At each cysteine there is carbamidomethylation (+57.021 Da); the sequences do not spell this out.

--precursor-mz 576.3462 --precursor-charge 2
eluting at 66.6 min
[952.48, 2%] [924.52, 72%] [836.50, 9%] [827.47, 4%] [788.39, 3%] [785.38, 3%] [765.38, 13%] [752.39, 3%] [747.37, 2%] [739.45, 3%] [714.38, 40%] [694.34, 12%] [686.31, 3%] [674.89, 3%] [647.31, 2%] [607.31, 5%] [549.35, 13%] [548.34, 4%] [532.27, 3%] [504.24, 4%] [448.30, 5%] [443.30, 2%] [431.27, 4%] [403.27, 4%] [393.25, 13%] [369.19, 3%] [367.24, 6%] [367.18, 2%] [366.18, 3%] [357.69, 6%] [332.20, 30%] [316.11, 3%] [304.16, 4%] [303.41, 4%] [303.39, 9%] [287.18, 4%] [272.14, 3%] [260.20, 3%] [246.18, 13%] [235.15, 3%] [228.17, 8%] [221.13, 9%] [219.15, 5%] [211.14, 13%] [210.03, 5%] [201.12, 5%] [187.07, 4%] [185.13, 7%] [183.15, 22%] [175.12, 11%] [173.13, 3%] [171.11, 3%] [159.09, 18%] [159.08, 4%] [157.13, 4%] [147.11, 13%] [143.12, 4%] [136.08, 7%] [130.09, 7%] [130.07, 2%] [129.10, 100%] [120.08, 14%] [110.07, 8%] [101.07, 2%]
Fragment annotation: 175.12 -> y1 +R, 304.16 -> y2 +E, 504.24 -> y4 +AE, 714.38 -> y6 +PL, 357.69 -> y6²⁺, 827.47 -> y7 +L, 924.52 -> y8 +P, 228.17 -> b2 +VK, 211.14 -> b2-NH3
Assignment: VKPLPLAEER
Confidence: very high, 98%
Monoisotopic mass: 1150.6710 Da
Cleavages seen: 6 of 9
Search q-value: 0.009
Protein match: GM02445p (Dmel\CG11679, Q9VXQ8)
Position in protein: 61-70
Residues whose order the peaks leave open: V1-K2, P5-L6, A7-E8

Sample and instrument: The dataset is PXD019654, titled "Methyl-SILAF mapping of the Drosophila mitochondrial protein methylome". The material is from Drosophila melanogaster. The digest was prepared with trypsin. Precursors were fragmented using HCD.